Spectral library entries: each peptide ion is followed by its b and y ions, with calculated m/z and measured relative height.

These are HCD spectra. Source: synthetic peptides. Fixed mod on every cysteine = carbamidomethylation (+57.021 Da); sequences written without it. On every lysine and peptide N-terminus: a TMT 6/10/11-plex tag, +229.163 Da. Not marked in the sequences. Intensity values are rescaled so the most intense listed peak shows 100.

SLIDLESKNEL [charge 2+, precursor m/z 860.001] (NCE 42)
(317.202 : 76) (b1+)
(430.286 : 65) (b2+)
(543.370 : 25) (b3+)
(658.397 : 100) (b4+)
(672.911 : 5) (b8++)
(729.932 : 6) (b9++)
(732.445 : 10) (y4+)
(771.481 : 18) (b5+)
(794.453 : 4) (b10++)
(819.477 : 20) (y5+)
(900.524 : 24) (b6+)
(948.520 : 11) (y6+)
(987.556 : 7) (b7+)
(1061.604 : 13) (y7+)
(1176.631 : 11) (y8+)
(1289.715 : 5) (y9+)
(1402.799 : 2) (y10+)

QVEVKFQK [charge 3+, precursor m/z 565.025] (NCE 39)
(358.229 : 79) (b1+)
(376.276 : 43) (y1+)
(457.297 : 29) (b2+)
(504.334 : 29) (y2+)
(504.834 : 21) (y4++)
(521.837 : 21) (b5++)
(554.368 : 43) (y5++)
(586.340 : 50) (b3+)
(595.371 : 14) (b6++)
(618.889 : 36) (y6++)
(651.403 : 43) (y3+)
(659.400 : 21) (b7++)
(668.424 : 100) (y7++)
(685.408 : 21) (b4+)
(1008.661 : 7) (y4+)

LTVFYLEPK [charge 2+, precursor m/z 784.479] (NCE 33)
(343.254 : 24) (b1+)
(376.276 : 7) (y1+)
(444.302 : 20) (b2+)
(473.328 : 100) (y2+)
(543.370 : 24) (b3+)
(602.371 : 19) (y3+)
(690.439 : 25) (b4+)
(715.455 : 14) (y4+)
(853.502 : 18) (b5+)
(878.518 : 17) (y5+)
(966.586 : 16) (b6+)
(1025.587 : 20) (y6+)
(1095.629 : 36) (b7+)
(1124.655 : 6) (y7+)
(1225.703 : 12) (y8+)

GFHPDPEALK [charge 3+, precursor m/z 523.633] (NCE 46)
(286.163 : 9) (b3++)
(287.192 : 49) (b1+)
(376.276 : 45) (y1+)
(392.203 : 16) (b5++)
(434.260 : 100) (b2+)
(489.360 : 25) (y2+)
(560.397 : 34) (y3+)
(571.319 : 44) (b3+)
(689.440 : 18) (y4+)
(783.399 : 4) (b5+)
(786.492 : 15) (y5+)

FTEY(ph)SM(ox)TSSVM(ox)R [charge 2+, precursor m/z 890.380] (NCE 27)
(175.119 : 57) (y1+)
(322.154 : 20) (y2+)
(377.239 : 100) (b1+)
(421.223 : 12) (y3+)
(478.286 : 33) (b2+)
(508.255 : 16) (y4+)
(595.287 : 20) (y5+)
(607.329 : 54) (b3+)
(696.334 : 11) (y6+)
(843.370 : 10) (y7+)
(930.402 : 11) (y8+)
(1084.426 : 8) (b6+)
(1173.432 : 18) (y9+)
(1403.522 : 26) (y11+)
(1605.641 : 12) (b11+)

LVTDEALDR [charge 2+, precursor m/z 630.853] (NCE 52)
(175.119 : 100) (y1+)
(290.146 : 6) (y2+)
(343.254 : 48) (b1+)
(403.230 : 3) (y3+)
(442.323 : 18) (b2+)
(474.267 : 12) (y4+)
(543.370 : 6) (b3+)
(603.310 : 12) (y5+)
(658.397 : 36) (b4+)
(718.337 : 1) (y6+)
(787.440 : 10) (b5+)
(819.384 : 1) (y7+)
(858.477 : 2) (b6+)

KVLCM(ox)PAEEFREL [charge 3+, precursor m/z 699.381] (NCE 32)
(132.102 : 5) (y1+)
(294.218 : 25) (b1++)
(343.752 : 45) (b2++)
(400.294 : 82) (b3++)
(417.246 : 5) (y3+)
(480.309 : 100) (b4++)
(495.748 : 17) (y8++)
(553.827 : 54) (b5++)
(564.314 : 70) (y4+)
(587.428 : 20) (b1+)
(637.872 : 16) (b7++)
(686.497 : 10) (b2+)
(693.357 : 27) (y5+)
(702.393 : 15) (b8++)
(766.914 : 20) (b9++)
(799.581 : 7) (b3+)
(822.399 : 18) (y6+)
(840.449 : 3) (b10++)
(893.436 : 13) (y7+)
(959.611 : 9) (b4+)
(990.489 : 66) (y8+)
(1106.647 : 3) (b5+)